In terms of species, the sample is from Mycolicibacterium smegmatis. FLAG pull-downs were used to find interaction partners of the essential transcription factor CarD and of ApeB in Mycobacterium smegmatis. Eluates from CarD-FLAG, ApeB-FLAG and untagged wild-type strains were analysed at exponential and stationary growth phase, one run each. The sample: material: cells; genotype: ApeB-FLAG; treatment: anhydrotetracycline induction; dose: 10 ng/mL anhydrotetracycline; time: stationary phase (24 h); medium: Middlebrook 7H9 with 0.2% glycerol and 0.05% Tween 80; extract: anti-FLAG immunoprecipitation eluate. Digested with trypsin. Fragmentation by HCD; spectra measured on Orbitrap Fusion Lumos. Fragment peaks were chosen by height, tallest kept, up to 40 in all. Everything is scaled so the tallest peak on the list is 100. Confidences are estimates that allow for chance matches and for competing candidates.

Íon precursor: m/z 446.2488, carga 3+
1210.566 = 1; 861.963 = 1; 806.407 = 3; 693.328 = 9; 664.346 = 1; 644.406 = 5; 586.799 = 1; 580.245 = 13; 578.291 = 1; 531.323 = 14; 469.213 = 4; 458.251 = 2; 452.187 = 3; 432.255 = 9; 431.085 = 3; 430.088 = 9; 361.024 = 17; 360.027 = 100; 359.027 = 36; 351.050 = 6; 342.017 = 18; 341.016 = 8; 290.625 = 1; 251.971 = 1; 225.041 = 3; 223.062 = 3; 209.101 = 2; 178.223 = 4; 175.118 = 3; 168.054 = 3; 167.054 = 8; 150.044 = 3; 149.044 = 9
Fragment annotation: y1 (175.118) | b2 (209.101) | b6++ (290.625) | y4 (432.255) | b5 (452.187) | y5 (531.323) | b6 (580.245) | y6 (644.406) | b7 (693.328) | b8 (806.407)
Top candidate: HAGDAQLLVVGTR, 99%
Mods: none; Chemical formula: C57H97N19O18; Theoretical neutral mass: 1335.7259 Da; Mass error: -1.0 ppm; Explained intensity: 20%; Backbone bonds with an ion: 7 of 12; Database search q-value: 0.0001; Organism: Mycolicibacterium smegmatis; Observed mass: 1335.725 Da